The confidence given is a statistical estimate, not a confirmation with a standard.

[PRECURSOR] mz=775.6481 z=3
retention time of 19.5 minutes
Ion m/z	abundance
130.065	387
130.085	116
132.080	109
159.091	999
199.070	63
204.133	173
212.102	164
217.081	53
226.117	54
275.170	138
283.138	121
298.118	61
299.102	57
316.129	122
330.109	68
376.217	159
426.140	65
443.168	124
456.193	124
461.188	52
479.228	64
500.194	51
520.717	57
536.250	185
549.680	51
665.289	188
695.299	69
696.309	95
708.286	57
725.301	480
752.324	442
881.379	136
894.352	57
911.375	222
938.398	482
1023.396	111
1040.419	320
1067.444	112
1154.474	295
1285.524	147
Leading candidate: no reliable match
Precursor neutral mass: 2323.922 Da

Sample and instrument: Material from Mus musculus was analysed. Proteins were cut into peptides with trypsin. The mass spectrometer used was Q Exactive, with HCD as the fragmentation method.